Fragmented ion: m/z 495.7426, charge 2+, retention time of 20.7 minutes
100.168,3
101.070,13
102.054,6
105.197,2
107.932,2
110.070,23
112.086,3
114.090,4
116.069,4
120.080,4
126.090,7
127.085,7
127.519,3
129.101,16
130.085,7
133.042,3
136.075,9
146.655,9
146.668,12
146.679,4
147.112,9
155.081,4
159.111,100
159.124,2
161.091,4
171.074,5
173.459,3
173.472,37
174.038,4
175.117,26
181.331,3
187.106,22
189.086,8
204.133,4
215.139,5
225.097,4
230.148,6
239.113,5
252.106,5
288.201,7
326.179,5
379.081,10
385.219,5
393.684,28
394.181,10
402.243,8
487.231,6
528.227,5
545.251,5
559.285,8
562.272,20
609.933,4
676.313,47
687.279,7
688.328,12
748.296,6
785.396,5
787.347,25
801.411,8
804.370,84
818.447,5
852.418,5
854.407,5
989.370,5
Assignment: SVQNC(+57.02)NIR
Posterior probability: 0.99
Modified residues: carbamidomethylation on C5 | Theoretical neutral mass: 989.4713 Da | Organism: Labeo rohita
Fragment annotation: 159.111 is a(2); 804.370 is y(6); 676.313 is y(5); 175.117 is y(1); 787.347 is y(6)-NH3; 187.106 is b(2); 562.272 is y(4); 101.070 is immonium Q; 402.243 is y(3); 288.201 is y(2); 385.219 is y(3)-NH3; 112.086 is immonium R-NH3; 133.042 is immonium C(cam)

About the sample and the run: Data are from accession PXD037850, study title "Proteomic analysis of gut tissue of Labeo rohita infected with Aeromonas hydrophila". The biological material was derived from Labeo rohita. Experimental condition: material: intestine tissue; treatment: vehicle (PBS injection); time: 48 hours post infection. Enzyme used for proteolysis: trypsin. The mass spectrometer used was Orbitrap Fusion, with HCD as the fragmentation method.